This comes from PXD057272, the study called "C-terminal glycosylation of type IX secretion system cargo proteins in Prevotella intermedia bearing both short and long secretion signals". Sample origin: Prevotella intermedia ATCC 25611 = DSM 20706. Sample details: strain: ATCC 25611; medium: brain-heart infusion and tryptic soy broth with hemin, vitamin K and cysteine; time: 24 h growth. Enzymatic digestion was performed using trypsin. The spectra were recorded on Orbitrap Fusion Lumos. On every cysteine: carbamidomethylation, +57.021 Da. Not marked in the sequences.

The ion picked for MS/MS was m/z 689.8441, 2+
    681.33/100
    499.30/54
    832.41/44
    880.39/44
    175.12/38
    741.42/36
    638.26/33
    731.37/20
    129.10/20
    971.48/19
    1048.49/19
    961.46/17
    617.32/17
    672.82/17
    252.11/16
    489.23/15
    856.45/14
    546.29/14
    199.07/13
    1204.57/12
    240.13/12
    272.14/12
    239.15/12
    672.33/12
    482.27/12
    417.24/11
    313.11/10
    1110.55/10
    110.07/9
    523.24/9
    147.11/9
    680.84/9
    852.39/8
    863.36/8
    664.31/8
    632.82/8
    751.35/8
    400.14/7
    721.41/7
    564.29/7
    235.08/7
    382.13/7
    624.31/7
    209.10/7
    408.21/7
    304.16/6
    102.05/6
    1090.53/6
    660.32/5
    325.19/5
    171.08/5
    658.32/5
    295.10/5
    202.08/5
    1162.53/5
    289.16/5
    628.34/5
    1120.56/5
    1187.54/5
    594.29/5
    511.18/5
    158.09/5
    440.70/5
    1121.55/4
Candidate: NHRDDLEPINR [0.99]
PTMs: none
Elemental formula: C56H91N21O20
Monoisotopic mass: 1377.6749 Da
Matched intensity: 62%
Cleavages seen: 10 of 10
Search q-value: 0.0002
Measured neutral mass: 1377.674 Da
Termini: one end was not made by the enzyme
Order not shown by the fragments: none
Identified fragments:
102.05 Imm-E
110.07 Imm-H
158.09 y1-NH3
175.12 y1
235.08 b2-NH3
252.11 b2
272.14 y2-NH3
289.16 y2
325.19 internal PIN
408.21 b3
440.70 b7^2
482.27 y4-NH3
489.23 b8^2
499.30 y4
523.24 b4
564.29 y9^2
624.31 y10-NH3^2
628.34 y5
632.82 y10^2
638.26 b5
680.84 parent-H2O^2
681.33 parent-NH3^2
741.42 y6
751.35 b6
852.39 a7
856.45 y7
863.36 b7-NH3
880.39 b7
971.48 y8
1090.53 b9
1110.55 y9-NH3
1187.54 b10-NH3
1204.57 b10